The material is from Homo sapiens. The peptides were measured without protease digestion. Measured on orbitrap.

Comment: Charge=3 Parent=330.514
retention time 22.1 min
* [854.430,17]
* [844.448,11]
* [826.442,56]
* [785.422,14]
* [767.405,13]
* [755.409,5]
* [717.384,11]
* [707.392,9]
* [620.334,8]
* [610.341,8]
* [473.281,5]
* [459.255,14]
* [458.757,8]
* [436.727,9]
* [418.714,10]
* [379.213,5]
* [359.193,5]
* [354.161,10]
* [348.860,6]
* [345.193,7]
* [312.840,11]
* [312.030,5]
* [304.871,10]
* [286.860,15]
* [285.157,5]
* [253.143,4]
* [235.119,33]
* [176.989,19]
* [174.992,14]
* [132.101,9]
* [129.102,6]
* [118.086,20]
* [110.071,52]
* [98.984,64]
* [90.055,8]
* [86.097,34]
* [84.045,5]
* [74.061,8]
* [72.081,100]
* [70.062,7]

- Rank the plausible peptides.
  1. HPHLRGSSV (confident, 98%)

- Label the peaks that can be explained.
  70.062: immonium P; 72.081: immonium V; 86.097: immonium L/I; 110.071: immonium H; 118.086: y1; 235.119: b2; 253.143: y5^2; 354.161: b3-18; 436.727: b8^2; 755.409: y7; 767.405: b7-18; 785.422: b7; 854.430: b8-18

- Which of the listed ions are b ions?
  b2, b7 and b8.

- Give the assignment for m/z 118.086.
  That peak, m/z 118.086, is y1: the last residue (V), charge 1+.

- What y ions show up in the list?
  y1, y5 and y7.

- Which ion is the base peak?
  m/z 72.081 is labelled immonium V, which refers to the immonium ion of valine.